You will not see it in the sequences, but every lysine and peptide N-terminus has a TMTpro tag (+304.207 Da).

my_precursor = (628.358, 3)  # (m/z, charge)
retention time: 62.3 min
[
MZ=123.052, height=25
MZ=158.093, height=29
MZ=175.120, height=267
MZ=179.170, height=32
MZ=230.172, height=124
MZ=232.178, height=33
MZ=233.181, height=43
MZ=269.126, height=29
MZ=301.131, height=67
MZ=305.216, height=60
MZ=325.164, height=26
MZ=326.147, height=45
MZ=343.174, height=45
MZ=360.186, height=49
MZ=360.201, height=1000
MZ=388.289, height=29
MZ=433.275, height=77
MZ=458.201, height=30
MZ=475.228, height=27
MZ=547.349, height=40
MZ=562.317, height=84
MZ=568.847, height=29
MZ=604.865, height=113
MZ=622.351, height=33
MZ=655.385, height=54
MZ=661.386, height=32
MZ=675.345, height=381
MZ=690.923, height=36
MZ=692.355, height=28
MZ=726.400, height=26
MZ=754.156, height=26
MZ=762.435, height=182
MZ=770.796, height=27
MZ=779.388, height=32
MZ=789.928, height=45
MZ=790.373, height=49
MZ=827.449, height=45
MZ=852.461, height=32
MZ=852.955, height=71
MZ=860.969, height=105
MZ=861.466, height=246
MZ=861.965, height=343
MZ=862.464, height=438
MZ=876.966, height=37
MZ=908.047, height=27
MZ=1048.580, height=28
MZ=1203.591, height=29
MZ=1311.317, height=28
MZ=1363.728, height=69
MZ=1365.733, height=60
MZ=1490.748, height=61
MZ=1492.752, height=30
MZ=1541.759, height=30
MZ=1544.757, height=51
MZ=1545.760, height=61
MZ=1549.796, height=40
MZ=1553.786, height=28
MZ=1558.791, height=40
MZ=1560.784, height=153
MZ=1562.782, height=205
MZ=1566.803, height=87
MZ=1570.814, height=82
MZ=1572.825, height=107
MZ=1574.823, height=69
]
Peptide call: QEVKDTVDGQR
Chance of being right: 99%
Also possible: none found
PTMs: only the fixed ones; Molecular formula: C67[13C]14H137N19[15N]4O27; Calculated monoisotopic mass: 1882.0405 Da; Explained intensity: 43%; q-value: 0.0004; Protein's organism: Mus musculus; Neutral mass: 1882.052 Da; Order not fixed by the main ion series: G9-Q10
Explained peaks: 175.12 y1, 360.20 y3, 475.23 y4, 675.35 y6, 790.37 y7, 433.28 b1, 562.32 b2, 661.39 b3, 547.35 b4^2+, 604.87 b5^2+, 655.39 b6^2+, 762.44 b8^2+, 158.09 y1-17, 343.17 y3-17, 458.20 y4-17, 622.35 p-18^3+, 305.22 intact tag

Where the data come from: The material is from Mus musculus. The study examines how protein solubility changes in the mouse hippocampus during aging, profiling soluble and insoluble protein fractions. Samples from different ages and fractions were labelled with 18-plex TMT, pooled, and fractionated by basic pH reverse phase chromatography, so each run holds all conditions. Experimental condition: run type: fraction series; material: hippocampus; fraction: 34. The peptides come from proteins digested with trypsin. Acquired on Orbitrap Exploris 480 with HCD.